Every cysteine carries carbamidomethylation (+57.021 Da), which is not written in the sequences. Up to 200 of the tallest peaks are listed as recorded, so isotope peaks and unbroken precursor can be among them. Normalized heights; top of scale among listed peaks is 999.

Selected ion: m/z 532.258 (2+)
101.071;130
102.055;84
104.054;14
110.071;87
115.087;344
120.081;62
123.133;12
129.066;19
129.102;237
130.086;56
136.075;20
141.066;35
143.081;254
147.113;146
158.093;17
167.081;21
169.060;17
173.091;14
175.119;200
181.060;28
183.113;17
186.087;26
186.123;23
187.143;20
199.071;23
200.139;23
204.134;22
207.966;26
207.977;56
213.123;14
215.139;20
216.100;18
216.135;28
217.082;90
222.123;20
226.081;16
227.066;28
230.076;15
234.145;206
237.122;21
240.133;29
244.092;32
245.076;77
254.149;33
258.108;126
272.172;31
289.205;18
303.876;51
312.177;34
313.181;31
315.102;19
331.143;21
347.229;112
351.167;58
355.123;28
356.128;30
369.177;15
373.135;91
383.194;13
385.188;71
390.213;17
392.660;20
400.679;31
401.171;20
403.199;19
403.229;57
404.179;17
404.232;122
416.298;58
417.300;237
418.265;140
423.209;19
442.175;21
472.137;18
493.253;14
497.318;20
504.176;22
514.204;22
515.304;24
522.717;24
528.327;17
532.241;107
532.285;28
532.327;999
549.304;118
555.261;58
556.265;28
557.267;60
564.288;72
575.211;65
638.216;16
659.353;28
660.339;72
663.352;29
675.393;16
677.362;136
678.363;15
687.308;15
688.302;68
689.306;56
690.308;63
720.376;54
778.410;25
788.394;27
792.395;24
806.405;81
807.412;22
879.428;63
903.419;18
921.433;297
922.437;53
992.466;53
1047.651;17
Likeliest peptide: AADEQMALSK
Reliability: 99%
Modifications: none
Theoretical neutral mass: 1062.5016 Da
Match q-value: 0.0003
Organism: Homo sapiens
Measured neutral mass: 1062.501 Da
Stretches of unproven order: none
Identified fragments: 115.087 -> a2, 921.433 -> y8, 143.081 -> b2, 129.102 -> y1-H2O, 234.145 -> y2, 147.113 -> y1, 418.265 -> y4, 677.362 -> y6, 101.071 -> imm. Q, 258.108 -> b3, 549.304 -> y5, 347.229 -> y3, 373.135 -> internal-DEQ, 102.055 -> imm. E, 806.405 -> y7, 660.339 -> y6-NH3, 130.086 -> y1-NH3, 922.437 -> y8 iso1, 992.466 -> y9, 216.135 -> y2-H2O, 659.353 -> y6-H2O, 355.123 -> internal-DEQ-H2O, 788.394 -> y7-H2O, 807.412 -> y7 iso1, 504.176 -> internal-DEQM, 331.143 -> internal-QMA, 403.199 -> internal-MALS, 903.419 -> y8-H2O, 678.363 -> y6 iso1, 104.054 -> imm. M

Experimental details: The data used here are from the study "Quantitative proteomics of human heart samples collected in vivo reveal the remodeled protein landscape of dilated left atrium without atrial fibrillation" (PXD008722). The biological source of the sample is Homo sapiens. Experimental condition: material: right atrium biopsy; clinical group: mitral valve regurgitation; fraction: 8. Peptides were generated by digestion with trypsin. The peptide ions were fragmented by HCD; the mass spectrometer was Q Exactive.